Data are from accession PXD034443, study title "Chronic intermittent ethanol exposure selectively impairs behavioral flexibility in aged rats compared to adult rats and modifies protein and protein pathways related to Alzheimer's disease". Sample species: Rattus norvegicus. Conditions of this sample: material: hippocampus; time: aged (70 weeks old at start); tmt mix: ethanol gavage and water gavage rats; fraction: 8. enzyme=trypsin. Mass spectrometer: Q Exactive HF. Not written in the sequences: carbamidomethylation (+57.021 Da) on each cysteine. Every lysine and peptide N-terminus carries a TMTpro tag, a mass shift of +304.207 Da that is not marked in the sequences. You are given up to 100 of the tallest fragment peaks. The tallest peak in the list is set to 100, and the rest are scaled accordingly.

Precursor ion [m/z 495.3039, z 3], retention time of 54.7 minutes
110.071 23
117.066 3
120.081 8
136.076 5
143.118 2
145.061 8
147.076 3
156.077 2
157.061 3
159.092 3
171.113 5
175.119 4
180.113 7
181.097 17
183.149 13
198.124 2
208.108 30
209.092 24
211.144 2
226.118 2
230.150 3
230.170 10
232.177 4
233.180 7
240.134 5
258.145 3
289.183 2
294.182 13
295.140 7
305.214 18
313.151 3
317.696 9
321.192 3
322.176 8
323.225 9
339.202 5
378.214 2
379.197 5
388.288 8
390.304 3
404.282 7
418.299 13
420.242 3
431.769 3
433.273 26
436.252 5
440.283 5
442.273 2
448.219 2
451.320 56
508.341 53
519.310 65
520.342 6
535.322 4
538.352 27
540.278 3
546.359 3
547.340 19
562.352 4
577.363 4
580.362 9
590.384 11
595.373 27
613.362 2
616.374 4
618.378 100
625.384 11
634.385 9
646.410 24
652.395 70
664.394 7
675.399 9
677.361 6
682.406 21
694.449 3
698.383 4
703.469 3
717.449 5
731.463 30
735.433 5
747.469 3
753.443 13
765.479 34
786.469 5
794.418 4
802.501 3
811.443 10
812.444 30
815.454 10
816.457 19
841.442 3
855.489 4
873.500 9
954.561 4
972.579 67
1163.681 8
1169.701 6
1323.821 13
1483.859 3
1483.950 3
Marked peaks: y1 451.320, y2 538.352, y3 625.384, y4 682.406, y5 753.443, b1 404.282, b2 519.310, b3 618.378, b4 731.463, b5 802.501, y2-H2O 520.342, y4-H2O 664.394, y5-H2O 735.433, a3 590.384, a4 703.469, whole tag 305.214
Ranking: {"VDVIAGSSK": "almost certain, 99%"}
PTMs: only the fixed ones
Molecular formula: C53[13C]14H116N12[15N]4O20
Calculated monoisotopic mass: 1482.8903 Da
Share of listed intensity explained: 32%
Bond coverage: 8 of 8
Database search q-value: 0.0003
Organism: Rattus norvegicus
Observed mass: 1482.890 Da